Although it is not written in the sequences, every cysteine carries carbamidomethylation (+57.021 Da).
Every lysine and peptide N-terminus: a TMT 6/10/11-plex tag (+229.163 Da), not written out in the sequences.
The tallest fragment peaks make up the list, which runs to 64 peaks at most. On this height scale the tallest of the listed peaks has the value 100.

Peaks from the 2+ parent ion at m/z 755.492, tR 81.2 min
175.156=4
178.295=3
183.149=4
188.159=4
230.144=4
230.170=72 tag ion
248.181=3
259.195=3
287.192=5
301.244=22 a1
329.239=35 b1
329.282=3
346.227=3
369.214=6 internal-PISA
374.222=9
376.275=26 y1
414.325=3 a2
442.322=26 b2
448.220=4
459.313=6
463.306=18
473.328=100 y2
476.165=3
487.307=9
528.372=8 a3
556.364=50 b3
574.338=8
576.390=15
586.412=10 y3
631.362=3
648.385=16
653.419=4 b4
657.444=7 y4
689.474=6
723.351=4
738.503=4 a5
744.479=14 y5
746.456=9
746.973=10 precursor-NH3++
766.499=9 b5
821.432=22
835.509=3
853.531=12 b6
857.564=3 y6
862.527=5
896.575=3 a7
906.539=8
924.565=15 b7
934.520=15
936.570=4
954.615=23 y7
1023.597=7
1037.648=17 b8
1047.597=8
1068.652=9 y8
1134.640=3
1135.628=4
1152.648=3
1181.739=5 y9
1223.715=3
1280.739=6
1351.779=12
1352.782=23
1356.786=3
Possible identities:
* VLNPISALPK (0.99)
Mods: only the fixed ones
Chemical formula: C65[13C]8H126N14[15N]2O17
Matched intensity: 64%
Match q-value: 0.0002
Species: Mus musculus

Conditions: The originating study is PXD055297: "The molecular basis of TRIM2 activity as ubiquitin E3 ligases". The study's record names Homo sapiens and Mus musculus. Lysis, reduction/alkylation, SP3 trypsin digestion, TMT isobaric labelling, pooling, offline high pH reversed-phase fractionation; nanoLC C18 with DDA on Orbitrap Fusion Lumos, positive mode. Sample conditions: method: TMT isobaric labelling, high pH reversed-phase fractionation, nanoLC-MS/MS DDA; fraction: fraction 7. The digestion used trypsin. Fragmentation by HCD.